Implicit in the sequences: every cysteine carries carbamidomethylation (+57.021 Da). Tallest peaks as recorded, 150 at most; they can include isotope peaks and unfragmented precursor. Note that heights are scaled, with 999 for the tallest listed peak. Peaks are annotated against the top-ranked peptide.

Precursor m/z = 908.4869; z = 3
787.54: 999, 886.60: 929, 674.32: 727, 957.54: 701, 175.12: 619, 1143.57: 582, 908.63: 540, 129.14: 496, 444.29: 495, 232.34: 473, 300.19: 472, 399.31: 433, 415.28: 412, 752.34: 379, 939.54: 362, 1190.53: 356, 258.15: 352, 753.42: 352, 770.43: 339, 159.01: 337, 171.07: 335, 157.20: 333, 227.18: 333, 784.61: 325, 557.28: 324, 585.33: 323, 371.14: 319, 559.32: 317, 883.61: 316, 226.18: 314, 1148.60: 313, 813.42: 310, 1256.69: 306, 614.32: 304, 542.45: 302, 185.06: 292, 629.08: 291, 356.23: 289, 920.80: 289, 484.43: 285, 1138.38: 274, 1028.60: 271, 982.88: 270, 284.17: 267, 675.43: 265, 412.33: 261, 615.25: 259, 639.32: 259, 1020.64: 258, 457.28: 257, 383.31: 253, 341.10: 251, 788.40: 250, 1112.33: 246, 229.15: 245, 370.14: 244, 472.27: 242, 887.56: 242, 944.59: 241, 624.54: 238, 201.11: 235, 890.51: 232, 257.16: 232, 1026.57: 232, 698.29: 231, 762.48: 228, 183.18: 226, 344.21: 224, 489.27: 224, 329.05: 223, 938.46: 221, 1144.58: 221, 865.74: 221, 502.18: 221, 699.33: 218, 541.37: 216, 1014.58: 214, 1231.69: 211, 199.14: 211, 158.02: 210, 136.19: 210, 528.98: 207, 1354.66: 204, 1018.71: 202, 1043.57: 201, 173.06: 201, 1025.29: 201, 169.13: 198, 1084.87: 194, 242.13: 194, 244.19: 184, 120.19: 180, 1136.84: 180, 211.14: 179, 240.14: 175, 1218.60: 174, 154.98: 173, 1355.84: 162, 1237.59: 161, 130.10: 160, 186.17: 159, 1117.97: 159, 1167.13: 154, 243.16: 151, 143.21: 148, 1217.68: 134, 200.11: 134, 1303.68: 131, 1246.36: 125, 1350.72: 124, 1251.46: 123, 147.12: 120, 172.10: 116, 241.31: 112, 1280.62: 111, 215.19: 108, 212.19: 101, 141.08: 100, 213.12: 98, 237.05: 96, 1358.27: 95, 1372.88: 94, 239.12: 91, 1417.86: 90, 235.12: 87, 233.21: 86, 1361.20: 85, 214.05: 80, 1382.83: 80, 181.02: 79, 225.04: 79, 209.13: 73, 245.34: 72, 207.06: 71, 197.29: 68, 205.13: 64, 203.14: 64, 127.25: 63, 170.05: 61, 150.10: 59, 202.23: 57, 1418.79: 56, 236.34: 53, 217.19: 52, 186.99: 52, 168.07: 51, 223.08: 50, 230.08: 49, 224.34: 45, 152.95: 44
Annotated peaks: 175.12 = y1 +R | 444.29 = y4 +AVV | 559.32 = y5 +D | 674.32 = y6 +D | 787.54 = y7 +L | 886.60 = y8 +V | 957.54 = y9 +A | 1028.60 = y10 +A | 1143.57 = y11 +D | 1256.69 = y12 +I | 201.11 = b2 +LS | 258.15 = b3 +G | 457.28 = b5 +AQ | 770.43 = b8 +LTV | 883.61 = b9 +L | 1354.66 = b14 | 157.20 = y1-H2O | 257.16 = y2-NH3 | 356.23 = y3-NH3 | 240.14 = b3-H2O | 675.43 = y6 isotope | 788.40 = y7 isotope | 887.56 = y8 isotope | 1144.58 = y11 isotope | 1355.84 = b14 isotope
Assignment: LSGAQLTVLPSDDGLIDAAVLDDAVVR
Conf.: almost certain
Mods: none
Elemental formula: C118H199N31O42
Error: -0.0 ppm
Bonds covered: 16 of 26
Order not shown by the fragments: L1-S2, A4-Q5, L6-V8, P10-G14, A24-V26

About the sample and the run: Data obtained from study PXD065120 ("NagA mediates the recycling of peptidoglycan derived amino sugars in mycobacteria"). The sample was sourced from Mycolicibacterium smegmatis. Conditions of this sample: material: whole cells; medium: Middlebrook 7H9; time: mid-exponential phase (OD600 0.8); genotype: wild type. The digestion used trypsin. These spectra were measured on Orbitrap Fusion. MS2 resolution: low (0.5 m/z tolerance).